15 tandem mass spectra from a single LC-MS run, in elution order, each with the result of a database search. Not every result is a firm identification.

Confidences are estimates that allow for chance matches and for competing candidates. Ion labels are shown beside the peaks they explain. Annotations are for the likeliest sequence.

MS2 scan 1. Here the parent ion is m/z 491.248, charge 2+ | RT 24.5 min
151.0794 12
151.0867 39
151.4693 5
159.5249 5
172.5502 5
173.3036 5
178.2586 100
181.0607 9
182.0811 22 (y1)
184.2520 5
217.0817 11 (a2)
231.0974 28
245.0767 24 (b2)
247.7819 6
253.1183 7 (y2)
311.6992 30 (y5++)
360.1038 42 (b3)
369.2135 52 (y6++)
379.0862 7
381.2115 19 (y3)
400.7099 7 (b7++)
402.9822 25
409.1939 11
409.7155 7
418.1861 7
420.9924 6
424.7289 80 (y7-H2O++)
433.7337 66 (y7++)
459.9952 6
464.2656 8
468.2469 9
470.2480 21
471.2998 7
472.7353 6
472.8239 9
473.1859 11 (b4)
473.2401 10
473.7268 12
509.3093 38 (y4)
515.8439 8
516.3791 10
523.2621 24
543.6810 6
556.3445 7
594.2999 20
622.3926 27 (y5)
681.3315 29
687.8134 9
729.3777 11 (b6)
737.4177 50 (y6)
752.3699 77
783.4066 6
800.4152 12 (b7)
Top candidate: DEDLKKAY
How sure: 0.60
Close rivals: DEDIKKAY [0.35]
Neutral mass: 980.481 Da
Likely also present: TEASASNRF, charge 2, m/z 491.73; its peaks: b2 231.0974, y4 523.2621, y5 594.2999, y6 681.3315, y7 752.3699

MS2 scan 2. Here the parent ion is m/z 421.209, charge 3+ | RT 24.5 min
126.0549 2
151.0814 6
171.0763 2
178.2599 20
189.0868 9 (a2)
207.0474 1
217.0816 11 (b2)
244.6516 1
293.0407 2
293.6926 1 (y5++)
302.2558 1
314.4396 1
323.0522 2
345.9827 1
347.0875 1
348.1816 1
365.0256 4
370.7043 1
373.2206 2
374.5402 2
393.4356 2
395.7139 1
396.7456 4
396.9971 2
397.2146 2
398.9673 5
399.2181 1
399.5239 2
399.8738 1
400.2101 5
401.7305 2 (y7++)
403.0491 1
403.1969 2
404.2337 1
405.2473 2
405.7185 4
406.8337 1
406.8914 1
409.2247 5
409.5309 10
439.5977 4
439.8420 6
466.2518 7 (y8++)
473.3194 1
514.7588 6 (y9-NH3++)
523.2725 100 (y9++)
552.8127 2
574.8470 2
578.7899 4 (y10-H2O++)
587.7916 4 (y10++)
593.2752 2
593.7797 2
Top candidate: SENESEAARRI
How sure: 0.99
Backbone bonds with an ion: 5 of 10
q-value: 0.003
Protein match: Vacuolar protein sorting-associated protein 4B (VPS4B, O75351)
Neutral mass: 1260.605 Da
Order taken from the database: S5-E6, A7-I11

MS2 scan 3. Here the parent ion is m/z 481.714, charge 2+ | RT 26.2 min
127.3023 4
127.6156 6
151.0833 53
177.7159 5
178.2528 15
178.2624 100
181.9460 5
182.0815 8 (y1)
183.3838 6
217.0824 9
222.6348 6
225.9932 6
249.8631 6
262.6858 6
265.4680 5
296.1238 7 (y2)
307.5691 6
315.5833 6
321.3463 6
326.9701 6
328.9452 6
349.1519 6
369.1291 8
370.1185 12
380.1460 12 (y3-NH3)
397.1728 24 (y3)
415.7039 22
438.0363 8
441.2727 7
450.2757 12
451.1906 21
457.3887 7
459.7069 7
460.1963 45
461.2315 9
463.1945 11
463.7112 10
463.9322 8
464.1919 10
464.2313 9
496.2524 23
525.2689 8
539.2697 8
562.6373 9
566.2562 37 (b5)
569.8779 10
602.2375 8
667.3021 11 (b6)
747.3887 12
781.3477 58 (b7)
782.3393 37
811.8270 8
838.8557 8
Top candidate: HEAEVTNY
How sure: 0.85
Close rivals: anything else [0.15]
Backbone bonds with an ion: 3 of 7
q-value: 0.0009
Protein match: A-kinase anchor protein 9 (AKAP9, Q99996)
Neutral mass: 961.413 Da
Order taken from the database: H1-V5

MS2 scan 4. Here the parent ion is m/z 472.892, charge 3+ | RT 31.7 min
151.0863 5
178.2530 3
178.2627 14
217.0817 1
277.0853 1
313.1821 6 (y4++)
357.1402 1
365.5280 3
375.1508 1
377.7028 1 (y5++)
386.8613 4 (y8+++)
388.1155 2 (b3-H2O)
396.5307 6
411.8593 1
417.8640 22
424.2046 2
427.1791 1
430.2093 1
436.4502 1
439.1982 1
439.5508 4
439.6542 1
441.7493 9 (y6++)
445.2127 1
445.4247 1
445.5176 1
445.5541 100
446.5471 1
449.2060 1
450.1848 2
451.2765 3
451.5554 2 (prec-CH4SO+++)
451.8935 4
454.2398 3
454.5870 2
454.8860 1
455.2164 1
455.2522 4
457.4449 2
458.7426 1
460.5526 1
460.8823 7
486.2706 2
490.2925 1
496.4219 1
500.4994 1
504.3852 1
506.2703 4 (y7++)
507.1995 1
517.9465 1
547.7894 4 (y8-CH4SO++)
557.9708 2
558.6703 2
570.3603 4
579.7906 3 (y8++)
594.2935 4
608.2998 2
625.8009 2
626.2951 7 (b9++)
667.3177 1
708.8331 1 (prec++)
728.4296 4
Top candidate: EEM(+15.99)EKERRFF
How sure: 0.90
Backbone bonds with an ion: 6 of 9
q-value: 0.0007
Protein match: Arf-GAP with SH3 domain, ANK repeat and PH domain-containing protein 2 (ASAP2, O43150)
Neutral mass: 1415.654 Da
Order taken from the database: R7-F9

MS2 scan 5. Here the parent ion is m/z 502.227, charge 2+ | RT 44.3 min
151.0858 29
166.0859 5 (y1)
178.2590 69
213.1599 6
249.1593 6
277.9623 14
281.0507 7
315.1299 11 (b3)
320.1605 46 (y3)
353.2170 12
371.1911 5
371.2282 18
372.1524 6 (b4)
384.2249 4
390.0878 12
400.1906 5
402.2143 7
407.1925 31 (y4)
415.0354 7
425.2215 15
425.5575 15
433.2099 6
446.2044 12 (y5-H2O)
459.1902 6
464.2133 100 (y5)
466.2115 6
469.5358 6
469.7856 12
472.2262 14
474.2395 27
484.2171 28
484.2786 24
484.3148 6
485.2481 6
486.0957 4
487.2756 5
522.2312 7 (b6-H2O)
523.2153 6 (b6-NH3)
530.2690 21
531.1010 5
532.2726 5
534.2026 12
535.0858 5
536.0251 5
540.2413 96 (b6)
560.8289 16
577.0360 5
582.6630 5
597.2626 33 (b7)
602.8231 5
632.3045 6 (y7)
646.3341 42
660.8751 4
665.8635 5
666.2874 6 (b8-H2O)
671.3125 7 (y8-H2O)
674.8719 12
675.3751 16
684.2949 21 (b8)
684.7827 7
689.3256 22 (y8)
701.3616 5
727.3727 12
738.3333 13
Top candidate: GEQGPAGSPGF
How sure: 0.99
Backbone bonds with an ion: 6 of 10
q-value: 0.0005
Protein match: Collagen alpha-1(I) chain (COL1A1, P02452)
Neutral mass: 1002.439 Da
Order taken from the database: G1-Q3, P5-A6, P9-G10

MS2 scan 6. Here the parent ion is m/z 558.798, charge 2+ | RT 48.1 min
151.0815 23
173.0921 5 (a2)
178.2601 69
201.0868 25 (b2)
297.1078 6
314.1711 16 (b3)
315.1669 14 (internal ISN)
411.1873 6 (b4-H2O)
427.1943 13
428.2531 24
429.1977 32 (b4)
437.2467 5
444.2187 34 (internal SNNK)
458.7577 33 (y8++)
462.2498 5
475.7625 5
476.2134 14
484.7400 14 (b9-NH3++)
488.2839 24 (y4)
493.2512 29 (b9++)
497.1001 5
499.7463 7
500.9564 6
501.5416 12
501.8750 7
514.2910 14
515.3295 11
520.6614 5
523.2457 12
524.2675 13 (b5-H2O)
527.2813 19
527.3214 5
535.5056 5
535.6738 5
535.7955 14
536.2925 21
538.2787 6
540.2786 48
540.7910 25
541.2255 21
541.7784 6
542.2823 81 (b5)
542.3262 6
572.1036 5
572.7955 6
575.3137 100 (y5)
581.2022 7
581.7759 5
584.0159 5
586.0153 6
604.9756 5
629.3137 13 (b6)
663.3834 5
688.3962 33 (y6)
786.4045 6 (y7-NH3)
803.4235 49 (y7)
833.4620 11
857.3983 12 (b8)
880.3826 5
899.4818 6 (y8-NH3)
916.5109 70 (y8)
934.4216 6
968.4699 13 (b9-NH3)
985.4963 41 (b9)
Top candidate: AELDISNNKI
How sure: 0.99
Backbone bonds with an ion: 7 of 9
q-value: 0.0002
Protein match: Polycystin-1 (PKD1, P98161)
Neutral mass: 1115.581 Da
Order taken from the database: A1-E2

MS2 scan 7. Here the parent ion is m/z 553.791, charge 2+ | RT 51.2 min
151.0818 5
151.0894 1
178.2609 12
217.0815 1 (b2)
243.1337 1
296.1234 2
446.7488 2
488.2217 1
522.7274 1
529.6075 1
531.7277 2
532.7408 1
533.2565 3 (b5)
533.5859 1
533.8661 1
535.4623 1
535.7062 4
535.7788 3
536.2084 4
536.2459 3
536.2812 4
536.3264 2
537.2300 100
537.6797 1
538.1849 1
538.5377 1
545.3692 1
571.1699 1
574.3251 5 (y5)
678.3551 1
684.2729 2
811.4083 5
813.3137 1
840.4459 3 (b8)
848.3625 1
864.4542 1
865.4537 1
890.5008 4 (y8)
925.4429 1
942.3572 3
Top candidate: SESTKPPITF
How sure: 0.90
Backbone bonds with an ion: 3 of 9
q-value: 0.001
Protein match: Protein MON2 homolog (MON2, Q7Z3U7)
Neutral mass: 1105.567 Da
Order taken from the database: S1-E2, S3-K5, P6-I8, T9-F10

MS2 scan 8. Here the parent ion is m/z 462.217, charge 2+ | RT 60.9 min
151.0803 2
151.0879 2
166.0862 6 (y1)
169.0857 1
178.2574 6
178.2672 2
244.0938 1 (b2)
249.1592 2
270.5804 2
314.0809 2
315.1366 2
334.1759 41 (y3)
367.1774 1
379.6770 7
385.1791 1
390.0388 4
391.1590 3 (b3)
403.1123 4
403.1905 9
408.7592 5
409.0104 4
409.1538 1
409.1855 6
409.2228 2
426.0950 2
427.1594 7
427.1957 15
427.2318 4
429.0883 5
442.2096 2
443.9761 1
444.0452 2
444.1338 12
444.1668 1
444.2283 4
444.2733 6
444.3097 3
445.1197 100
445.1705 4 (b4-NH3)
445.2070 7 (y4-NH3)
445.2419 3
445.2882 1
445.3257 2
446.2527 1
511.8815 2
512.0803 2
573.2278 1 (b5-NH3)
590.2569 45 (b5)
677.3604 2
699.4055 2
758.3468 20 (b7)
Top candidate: NEFAQPAF
How sure: 0.99
Backbone bonds with an ion: 4 of 7
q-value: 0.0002
Protein match: E3 ubiquitin-protein ligase Praja-2 (PJA2, O43164)
Neutral mass: 922.419 Da
Order taken from the database: N1-E2, A4-Q5, P6-A7

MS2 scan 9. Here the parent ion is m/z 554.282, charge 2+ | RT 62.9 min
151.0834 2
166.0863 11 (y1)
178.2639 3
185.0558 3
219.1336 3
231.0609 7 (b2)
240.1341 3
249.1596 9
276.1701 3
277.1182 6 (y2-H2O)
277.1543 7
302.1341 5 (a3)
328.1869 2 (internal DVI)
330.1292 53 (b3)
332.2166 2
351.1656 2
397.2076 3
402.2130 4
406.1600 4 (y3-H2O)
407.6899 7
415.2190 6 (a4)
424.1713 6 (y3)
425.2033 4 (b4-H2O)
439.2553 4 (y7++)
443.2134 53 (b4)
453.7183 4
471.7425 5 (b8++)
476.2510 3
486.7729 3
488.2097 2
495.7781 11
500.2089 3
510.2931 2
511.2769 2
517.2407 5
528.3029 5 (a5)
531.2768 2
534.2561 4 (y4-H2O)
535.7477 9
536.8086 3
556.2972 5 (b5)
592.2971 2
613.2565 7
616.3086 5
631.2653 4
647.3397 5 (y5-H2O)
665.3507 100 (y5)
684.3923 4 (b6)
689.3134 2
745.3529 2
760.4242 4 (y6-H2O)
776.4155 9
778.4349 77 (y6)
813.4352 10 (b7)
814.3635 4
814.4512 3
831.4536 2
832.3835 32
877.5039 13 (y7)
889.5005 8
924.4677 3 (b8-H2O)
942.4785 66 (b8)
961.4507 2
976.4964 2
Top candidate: DDVILKEEF
How sure: 0.99
Backbone bonds with an ion: 7 of 8
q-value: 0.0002
Protein match: Pleckstrin (PLEK, P08567)
Neutral mass: 1106.549 Da
Order taken from the database: none

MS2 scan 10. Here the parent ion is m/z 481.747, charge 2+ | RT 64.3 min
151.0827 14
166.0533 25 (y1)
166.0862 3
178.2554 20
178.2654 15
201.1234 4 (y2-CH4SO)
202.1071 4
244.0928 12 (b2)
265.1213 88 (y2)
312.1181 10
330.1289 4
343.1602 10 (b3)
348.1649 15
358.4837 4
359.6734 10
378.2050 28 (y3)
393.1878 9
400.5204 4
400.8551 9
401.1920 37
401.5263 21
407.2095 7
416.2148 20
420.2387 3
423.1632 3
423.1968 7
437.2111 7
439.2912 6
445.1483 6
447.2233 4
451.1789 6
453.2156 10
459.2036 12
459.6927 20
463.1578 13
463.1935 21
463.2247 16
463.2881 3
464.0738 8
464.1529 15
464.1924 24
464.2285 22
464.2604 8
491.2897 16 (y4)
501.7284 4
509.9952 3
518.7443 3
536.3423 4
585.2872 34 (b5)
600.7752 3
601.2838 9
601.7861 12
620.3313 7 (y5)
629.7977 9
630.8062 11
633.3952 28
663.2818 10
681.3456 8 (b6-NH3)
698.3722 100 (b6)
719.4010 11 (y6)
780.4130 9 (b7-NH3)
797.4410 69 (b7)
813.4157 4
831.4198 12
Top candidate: NEVELLVM(+15.99)
How sure: 0.98
Backbone bonds with an ion: 6 of 7
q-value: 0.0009
Protein match: 26S proteasome non-ATPase regulatory subunit 13 (PSMD13, Q9UNM6)
Neutral mass: 961.479 Da
Order taken from the database: N1-E2
Likely also present: EEAPPPPLL, charge 2, m/z 481.76; its peaks: b3 330.1289, y4 439.2912, y5 536.3423, y6 633.3952, b8 831.4198

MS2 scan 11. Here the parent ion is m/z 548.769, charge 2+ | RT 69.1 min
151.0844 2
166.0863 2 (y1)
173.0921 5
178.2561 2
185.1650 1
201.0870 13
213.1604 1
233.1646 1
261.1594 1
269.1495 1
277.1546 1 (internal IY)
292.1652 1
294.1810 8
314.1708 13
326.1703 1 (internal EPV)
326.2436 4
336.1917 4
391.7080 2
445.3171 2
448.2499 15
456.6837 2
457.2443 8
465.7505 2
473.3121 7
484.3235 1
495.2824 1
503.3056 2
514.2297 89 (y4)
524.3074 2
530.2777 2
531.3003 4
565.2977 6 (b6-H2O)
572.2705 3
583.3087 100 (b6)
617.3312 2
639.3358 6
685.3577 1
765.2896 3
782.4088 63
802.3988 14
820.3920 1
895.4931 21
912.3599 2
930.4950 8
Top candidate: SEPVGIYQGF
How sure: 0.60
Close rivals: anything else [0.40]
Neutral mass: 1095.523 Da
Likely also present: AELPLDYKF, charge 2, m/z 548.29; its peaks: b2 201.0870, y2 294.1810, b3 314.1708, y3 457.2443, b5 524.3074, y4 572.2705, b6 639.3358, y5 685.3577, y6 782.4088, b7 802.3988, y7 895.4931, b8 930.4950

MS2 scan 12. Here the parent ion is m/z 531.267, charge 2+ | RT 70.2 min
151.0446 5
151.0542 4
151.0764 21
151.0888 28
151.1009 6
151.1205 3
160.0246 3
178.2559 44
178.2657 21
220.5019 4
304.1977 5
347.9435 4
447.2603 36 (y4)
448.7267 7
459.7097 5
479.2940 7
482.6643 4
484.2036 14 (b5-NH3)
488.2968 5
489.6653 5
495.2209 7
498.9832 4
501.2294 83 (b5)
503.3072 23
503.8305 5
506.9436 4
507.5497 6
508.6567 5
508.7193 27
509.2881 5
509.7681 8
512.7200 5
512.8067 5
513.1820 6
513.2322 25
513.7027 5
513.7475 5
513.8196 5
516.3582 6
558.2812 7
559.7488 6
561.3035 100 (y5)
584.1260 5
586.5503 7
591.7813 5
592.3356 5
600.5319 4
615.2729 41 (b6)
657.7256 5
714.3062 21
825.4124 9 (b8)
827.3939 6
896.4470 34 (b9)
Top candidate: SEANVNPLAF
How sure: 0.90
Backbone bonds with an ion: 4 of 9
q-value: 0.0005
Protein match: Extracellular matrix protein 2 (ECM2, O94769)
Neutral mass: 1060.519 Da
Order taken from the database: S1-V5, P7-L8

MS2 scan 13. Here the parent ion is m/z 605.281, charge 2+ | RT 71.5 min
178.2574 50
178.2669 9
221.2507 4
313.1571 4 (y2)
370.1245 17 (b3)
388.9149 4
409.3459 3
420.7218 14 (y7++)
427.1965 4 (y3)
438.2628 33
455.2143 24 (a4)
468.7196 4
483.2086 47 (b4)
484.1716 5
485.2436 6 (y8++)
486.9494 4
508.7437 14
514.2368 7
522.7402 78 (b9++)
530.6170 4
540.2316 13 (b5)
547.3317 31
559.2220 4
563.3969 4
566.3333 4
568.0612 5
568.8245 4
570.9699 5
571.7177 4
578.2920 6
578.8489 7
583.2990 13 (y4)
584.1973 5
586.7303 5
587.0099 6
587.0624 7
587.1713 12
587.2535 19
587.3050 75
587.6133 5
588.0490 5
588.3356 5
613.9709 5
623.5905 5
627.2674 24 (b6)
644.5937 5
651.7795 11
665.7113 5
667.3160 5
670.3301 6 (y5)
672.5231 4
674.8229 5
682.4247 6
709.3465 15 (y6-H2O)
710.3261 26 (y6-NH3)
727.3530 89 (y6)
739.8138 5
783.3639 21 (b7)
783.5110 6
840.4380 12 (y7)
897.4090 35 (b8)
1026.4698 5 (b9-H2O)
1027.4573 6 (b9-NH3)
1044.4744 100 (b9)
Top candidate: (-17.03)-QEEIGSRNFF
How sure: 0.99
Backbone bonds with an ion: 8 of 9
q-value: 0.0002
Protein match: Paxillin (PXN, P49023)
Neutral mass: 1208.547 Da
Order taken from the database: Q1-E2

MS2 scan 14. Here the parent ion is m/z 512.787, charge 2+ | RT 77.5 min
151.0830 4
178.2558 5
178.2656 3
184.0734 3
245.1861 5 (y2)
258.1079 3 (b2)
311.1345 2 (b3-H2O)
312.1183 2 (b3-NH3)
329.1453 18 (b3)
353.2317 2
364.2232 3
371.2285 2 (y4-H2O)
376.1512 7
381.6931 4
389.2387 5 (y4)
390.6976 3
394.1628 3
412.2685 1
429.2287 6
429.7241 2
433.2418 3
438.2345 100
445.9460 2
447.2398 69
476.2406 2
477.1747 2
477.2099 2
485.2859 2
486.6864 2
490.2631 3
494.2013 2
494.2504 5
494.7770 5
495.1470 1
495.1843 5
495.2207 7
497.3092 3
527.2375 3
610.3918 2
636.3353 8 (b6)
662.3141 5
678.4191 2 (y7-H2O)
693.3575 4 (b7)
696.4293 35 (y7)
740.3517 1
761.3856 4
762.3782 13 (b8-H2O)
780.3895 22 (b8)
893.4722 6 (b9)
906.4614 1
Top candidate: QEAPPLGSLL
How sure: 0.99
Backbone bonds with an ion: 6 of 9
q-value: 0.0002
Protein match: Microtubule-associated serine/threonine-protein kinase 4 (MAST4, O15021)
Neutral mass: 1023.559 Da
Order taken from the database: Q1-E2, P4-L6

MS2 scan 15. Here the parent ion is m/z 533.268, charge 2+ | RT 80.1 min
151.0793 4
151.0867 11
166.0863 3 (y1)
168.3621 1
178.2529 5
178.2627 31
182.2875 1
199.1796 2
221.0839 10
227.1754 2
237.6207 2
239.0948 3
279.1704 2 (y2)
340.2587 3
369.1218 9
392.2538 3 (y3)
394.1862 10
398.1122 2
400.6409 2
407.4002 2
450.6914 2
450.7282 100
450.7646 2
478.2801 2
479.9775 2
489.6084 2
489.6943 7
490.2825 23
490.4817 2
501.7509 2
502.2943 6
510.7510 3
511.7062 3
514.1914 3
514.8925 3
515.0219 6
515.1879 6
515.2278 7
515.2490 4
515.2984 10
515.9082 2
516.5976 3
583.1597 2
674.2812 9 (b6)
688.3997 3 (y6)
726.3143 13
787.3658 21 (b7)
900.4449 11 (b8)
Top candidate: M(+15.99)ETPAQLLF
How sure: 0.90
Backbone bonds with an ion: 4 of 8
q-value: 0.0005
Neutral mass: 1064.521 Da
Order taken from the database: M1-T3, P4-Q6

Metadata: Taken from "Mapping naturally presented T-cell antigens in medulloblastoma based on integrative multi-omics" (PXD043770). The analysed material came from Homo sapiens. Sample details: material: brain tumor tissue; clinical group: medulloblastoma; extract: HLA class I immunoprecipitation (W6/32). Note that the peptides were measured with no protease digestion. For these measurements the instrument was Orbitrap Fusion Lumos and fragmentation was done by CID.